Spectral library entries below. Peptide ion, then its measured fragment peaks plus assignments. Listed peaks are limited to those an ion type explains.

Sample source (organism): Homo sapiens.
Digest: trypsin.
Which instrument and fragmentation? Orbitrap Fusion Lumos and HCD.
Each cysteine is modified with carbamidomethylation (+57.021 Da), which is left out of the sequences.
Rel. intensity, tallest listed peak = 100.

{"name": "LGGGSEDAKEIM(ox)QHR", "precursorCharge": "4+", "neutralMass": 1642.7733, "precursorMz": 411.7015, "mz_array": [143.118,171.113,172.072,175.119,200.140,312.179,332.110,423.212,440.237,444.210,447.252,479.252,482.771,514.770,523.275,540.285,572.283,587.275,604.806,627.799,636.359,636.806,700.356,765.401,829.401,893.497], "intensity_array": [19,25,25,76,29,44,22,18,58,19,29,33,28,35,87,32,43,47,16,19,74,15,43,100,62,21], "ion": ["a2","b2","internal-GGG","y1","a3","y2","internal-SED","y3-NH3","y3","internal-EDAK","y7-CH4SO^2","y7^2","y8-CH4SO^2","y8^2","y4-CH4SO","y9-CH4SO^2","y9^2","y4","y10-CH4SO^2","y10-H2O^2","y5-CH4SO","y10^2","y5","y6-CH4SO","y6","y7-CH4SO"]}
Probability correct: 99%

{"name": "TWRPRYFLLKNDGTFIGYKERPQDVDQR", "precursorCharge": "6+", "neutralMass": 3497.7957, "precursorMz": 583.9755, "mz_array": [120.081,136.076,175.119,230.078,260.140,286.152,288.135,303.178,504.267,517.276,560.809,571.784,617.348,635.832,681.399,717.363,745.875,802.418,840.387,857.419,875.953], "intensity_array": [35,23,7,6,5,8,7,100,12,11,20,13,22,14,20,8,54,13,9,9,8], "ion": ["Imm-F","Imm-Y","y1","internal-ND","a2","y2-NH3","b2","y2","b7^2","y4","b8^2","y9^2","b9^2","y10^2","b10^2","y11^2","y12^2","y13^2","y7-NH3","y7","y14^2"]}
Probability correct: 99%